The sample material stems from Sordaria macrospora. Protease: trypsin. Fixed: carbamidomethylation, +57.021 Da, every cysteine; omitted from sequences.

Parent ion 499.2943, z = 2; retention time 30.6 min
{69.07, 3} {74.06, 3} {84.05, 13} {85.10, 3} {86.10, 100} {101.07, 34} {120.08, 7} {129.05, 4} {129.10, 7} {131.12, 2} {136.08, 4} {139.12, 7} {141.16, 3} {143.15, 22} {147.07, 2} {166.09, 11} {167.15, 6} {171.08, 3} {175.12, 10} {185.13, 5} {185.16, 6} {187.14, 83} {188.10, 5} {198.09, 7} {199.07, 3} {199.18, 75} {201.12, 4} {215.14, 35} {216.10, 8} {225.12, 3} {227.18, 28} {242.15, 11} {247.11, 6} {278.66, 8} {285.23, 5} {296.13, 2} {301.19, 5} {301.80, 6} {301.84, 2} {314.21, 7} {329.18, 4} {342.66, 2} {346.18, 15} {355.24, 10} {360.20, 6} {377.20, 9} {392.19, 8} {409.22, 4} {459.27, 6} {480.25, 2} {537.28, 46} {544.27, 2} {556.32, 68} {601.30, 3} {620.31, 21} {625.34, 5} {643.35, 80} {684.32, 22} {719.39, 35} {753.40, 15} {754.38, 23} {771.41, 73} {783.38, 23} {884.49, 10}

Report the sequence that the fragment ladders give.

Precursor m/z 499.2943, charge 2+, neutral mass 996.574 Da.

y ladder, starting at 19.018 for water plus a proton, read from the C-terminus:
y1 175.12: +156.10 = R
y3 346.18: +171.06 = a gap (could be G + N, in either order)
y4 459.27: +113.09 = L/I
y5 556.32: +97.05 = P
y6 643.35: +87.03 = S
y7 771.41: +128.06 = Q
y8 884.49: +113.08 = L/I
From the final y ion to the full peptide (MH+): 113.09 = L/I

b series read N-terminus first; origin at a proton (1.007):
b2 227.18: +226.17 = maybe L/I + L/I
b3 355.24: +128.06 = Q

What the steps support is LLQSPL[171.06]R; they leave the rest open. L is written for L/I.

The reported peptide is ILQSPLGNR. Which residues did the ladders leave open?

GN accounts for the 171.06 gap (calc. 171.064).
Whole peptide: calculated 996.572 Da, measured 996.574.

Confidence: very strong, 99%
Annotated peaks: 84.05 [imm(Q-NH3)], 86.10 [imm(L/I)], 101.07 [imm(Q)], 175.12 [y1], 188.10 [internal-QS-CO], 198.09 [internal-QS-H2O], 199.18 [a2], 216.10 [internal-QS], 227.18 [b2], 242.15 [internal-LQ], 278.66 [y5++], 329.18 [internal-LQS], 346.18 [y3], 355.24 [b3], 377.20 [y7-H2O++], 459.27 [y4], 556.32 [y5], 625.34 [y6-H2O], 643.35 [y6], 753.40 [y7-H2O], 754.38 [y7-NH3], 771.41 [y7], 884.49 [y8]